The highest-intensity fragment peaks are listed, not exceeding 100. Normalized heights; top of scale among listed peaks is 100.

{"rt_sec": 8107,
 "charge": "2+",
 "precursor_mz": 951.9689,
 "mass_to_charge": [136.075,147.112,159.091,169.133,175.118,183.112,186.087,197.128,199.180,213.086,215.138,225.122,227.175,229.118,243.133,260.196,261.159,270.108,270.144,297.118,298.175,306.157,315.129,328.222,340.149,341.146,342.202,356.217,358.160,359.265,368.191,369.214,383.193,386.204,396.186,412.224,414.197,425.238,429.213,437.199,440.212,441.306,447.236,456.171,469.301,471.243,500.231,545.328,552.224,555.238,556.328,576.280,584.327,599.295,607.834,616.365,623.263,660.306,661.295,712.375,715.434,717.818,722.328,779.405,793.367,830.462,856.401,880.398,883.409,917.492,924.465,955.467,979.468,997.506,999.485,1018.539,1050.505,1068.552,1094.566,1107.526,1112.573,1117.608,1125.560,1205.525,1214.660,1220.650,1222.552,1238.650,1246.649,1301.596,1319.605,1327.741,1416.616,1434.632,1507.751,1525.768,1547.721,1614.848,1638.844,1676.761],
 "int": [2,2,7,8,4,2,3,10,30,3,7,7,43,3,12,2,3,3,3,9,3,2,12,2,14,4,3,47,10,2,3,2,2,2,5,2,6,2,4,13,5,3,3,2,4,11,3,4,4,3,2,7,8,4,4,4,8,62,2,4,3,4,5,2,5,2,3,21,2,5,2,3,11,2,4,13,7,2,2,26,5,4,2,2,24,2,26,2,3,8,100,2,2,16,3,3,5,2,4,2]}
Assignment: LLEIDPN[Deamidated]GAVSAVADMMR 0.99
Mods: deamidation on N7; Matched intensity: 70%; Bonds covered: 16 of 17
Explained peaks: 175.118 is y1+; 306.157 is y2+; 437.199 is y3+; 552.224 is y4+; 623.263 is y5+; 722.328 is y6+; 793.367 is y7+; 880.398 is y8+; 979.468 is y9+; 1050.505 is y10+; 1107.526 is y11+; 1222.552 is y12+; 1319.605 is y13+; 660.306 is y13++; 1434.632 is y14+; 717.818 is y14++; 1547.721 is y15+; 1676.761 is y16+; 227.175 is b2+; 356.217 is b3+; 469.301 is b4+; 584.327 is b5+; 924.465 is b9+; 1205.525 is y12-NH3+; 1301.596 is y13-H2O+; 1416.616 is y14-H2O+; 199.180 is a2+; 328.222 is a3+; 441.306 is a4+; 213.086 is internal DP; 215.138 is internal LE-CO; 225.122 is internal LE-H2O; 229.118 is internal ID; 243.133 is internal LE; 270.108 is internal PN[Deamidated]G; 340.149 is internal EID-H2O; 341.146 is internal PN[Deamidated]GA; 358.160 is internal EID; 440.212 is internal PN[Deamidated]GAV; 471.243 is internal LEID

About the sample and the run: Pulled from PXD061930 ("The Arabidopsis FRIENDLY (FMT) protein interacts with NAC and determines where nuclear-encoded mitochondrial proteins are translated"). Sampled organism(s): Arabidopsis thaliana. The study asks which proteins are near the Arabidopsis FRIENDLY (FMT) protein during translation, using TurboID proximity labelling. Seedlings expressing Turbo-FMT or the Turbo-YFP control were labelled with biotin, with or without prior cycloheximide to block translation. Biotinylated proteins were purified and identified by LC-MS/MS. Seedlings grown 8 days in liquid medium, labelled 6 h with 100 µM biotin (optionally 1 h cycloheximide pre-treatment); streptavidin purification of biotinylated proteins, on-bead trypsin digestion; EASY-nLC 1000 with Q Exactive Plus. Enzymatic digestion was performed using trypsin. Run on Q Exactive Plus.